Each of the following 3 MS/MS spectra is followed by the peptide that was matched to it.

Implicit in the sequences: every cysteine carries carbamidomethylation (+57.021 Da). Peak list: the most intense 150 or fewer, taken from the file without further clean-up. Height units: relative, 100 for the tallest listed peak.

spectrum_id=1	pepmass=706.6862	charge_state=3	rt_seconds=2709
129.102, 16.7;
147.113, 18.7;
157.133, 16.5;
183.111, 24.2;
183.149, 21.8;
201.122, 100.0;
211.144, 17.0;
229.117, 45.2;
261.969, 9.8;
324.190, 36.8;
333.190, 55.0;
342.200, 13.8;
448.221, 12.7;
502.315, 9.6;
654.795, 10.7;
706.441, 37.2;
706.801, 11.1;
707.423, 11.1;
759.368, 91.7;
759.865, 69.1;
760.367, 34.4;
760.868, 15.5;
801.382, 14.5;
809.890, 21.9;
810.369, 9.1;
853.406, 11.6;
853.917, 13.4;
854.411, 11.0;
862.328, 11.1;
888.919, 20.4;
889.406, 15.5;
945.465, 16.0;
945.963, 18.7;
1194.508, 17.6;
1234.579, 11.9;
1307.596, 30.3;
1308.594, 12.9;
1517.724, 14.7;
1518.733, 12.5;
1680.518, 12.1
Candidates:
- EVLASTPILDCEDKVDWK: very high
Explained peaks:
| m/z | ion |
|---|---|
| 129.102 | y1-18 |
| 147.113 | y1 |
| 183.149 | internal PI-28 |
| 201.122 | a2 |
| 211.144 | internal PI |
| 229.117 | b2 |
| 324.190 | b3-18 |
| 333.190 | y2 |
| 342.200 | b3 |
| 448.221 | y3 |
| 759.368 | y12^2 |
| 759.865 | y12^2 13C |
| 760.367 | y12^2 13C2 |
| 760.868 | y12^2 13C3 |
| 801.382 | y13-17^2 |
| 809.890 | y13^2 |
| 853.406 | y14^2 |
| 888.919 | y15^2 |
| 945.465 | y16^2 |
| 945.963 | y16^2 13C |
| 1194.508 | y9 |
| 1307.596 | y10 |
| 1308.594 | y10 13C |
| 1517.724 | y12 |
| 1518.733 | y12 13C |

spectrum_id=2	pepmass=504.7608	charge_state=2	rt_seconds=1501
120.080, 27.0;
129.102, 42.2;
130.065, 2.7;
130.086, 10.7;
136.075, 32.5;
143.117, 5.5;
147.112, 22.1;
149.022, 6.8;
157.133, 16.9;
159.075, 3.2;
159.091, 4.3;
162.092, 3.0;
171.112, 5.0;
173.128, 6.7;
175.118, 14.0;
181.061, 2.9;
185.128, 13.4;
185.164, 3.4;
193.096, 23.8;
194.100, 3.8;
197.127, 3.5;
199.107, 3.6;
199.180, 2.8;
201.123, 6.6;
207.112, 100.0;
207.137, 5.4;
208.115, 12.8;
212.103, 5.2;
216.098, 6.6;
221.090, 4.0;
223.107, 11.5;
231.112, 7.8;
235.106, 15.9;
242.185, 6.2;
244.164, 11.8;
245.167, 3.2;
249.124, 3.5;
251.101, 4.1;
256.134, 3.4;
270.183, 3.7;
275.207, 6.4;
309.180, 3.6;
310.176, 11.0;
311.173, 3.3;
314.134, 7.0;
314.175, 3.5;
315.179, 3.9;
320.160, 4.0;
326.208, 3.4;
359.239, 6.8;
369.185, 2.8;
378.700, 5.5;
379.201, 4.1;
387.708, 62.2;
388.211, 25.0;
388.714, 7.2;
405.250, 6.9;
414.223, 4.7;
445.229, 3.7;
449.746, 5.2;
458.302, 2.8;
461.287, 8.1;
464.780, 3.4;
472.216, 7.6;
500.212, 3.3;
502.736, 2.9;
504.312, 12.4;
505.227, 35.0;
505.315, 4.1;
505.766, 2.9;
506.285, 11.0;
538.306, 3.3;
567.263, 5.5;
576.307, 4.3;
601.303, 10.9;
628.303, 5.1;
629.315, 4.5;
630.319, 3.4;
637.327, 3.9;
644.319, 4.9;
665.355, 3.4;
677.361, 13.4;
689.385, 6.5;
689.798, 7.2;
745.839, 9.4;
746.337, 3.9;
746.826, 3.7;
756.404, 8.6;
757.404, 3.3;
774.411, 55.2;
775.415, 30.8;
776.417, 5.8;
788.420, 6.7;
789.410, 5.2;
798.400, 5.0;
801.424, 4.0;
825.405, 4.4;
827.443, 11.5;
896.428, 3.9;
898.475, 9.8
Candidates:
- SFPTDWKK: very high
Explained peaks:
| m/z | ion |
|---|---|
| 120.080 | F immonium |
| 129.102 | y1-18 |
| 130.086 | y1-17 |
| 147.112 | y1 |
| 159.091 | W immonium |
| 171.112 | internal PT-28 |
| 199.107 | internal PT |
| 207.112 | a2 |
| 208.115 | a2 13C |
| 235.106 | b2 |
| 275.207 | y2 |
| 314.134 | internal PTD |
| 315.179 | internal WK |
| 378.700 | y6-18^2 |
| 379.201 | y6-18^2 13C |
| 387.708 | y6^2 |
| 388.211 | y6^2 13C |
| 388.714 | y6^2 13C2 |
| 461.287 | y3 |
| 500.212 | internal PTDW |
| 576.307 | y4 |
| 628.303 | internal PTDWK |
| 677.361 | y5 |
| 756.404 | y6-18 |
| 757.404 | y6-18 13C |
| 774.411 | y6 |
| 775.415 | y6 13C |
| 776.417 | y6 13C2 |

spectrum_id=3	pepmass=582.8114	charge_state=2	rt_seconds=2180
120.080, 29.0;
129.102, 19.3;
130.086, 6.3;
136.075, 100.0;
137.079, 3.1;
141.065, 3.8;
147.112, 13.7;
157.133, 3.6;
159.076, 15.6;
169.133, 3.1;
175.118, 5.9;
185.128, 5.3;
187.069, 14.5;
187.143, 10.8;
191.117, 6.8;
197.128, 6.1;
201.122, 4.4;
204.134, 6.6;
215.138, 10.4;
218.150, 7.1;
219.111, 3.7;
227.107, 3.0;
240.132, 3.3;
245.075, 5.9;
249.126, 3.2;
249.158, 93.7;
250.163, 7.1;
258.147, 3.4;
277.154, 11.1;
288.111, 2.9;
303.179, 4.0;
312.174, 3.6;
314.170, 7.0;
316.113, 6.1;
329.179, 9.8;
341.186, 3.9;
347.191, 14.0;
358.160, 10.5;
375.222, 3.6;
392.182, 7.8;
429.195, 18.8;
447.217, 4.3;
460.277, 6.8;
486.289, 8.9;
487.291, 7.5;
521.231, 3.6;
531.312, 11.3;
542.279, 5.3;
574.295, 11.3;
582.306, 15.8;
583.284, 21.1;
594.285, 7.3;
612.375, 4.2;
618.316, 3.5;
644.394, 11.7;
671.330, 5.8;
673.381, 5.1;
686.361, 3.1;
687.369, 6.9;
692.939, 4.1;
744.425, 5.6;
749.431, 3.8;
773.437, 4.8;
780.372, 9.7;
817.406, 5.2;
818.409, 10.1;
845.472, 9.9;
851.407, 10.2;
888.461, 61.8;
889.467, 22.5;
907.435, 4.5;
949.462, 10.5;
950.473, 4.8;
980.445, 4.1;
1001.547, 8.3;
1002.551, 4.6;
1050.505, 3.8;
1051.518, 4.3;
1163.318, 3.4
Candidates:
- YIDEIAIEAK: very high
Explained peaks:
| m/z | ion |
|---|---|
| 129.102 | y1-18 |
| 130.086 | y1-17 |
| 136.075 | Y immonium |
| 137.079 | Y immonium 13C |
| 147.112 | y1 |
| 157.133 | internal IA-28 |
| 185.128 | internal IA |
| 201.122 | y2-17 |
| 218.150 | y2 |
| 245.075 | internal DE |
| 249.158 | a2 |
| 250.163 | a2 13C |
| 277.154 | b2 |
| 314.170 | internal EIA |
| 329.179 | y3-18 |
| 347.191 | y3 |
| 358.160 | internal IDE |
| 392.182 | b3 |
| 429.195 | internal DEIA |
| 460.277 | y4 |
| 521.231 | b4 |
| 531.312 | y5 |
| 574.295 | precursor-17^2 |
| 644.394 | y6 |
| 773.437 | y7 |
| 888.461 | y8 |
| 889.467 | y8 13C |
| 1001.547 | y9 |
| 1002.551 | y9 13C |

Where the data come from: The biological source of the sample is Caenorhabditis elegans. Enzyme used for proteolysis: trypsin. Spectra were recorded on Orbitrap Exploris 480 using HCD fragmentation.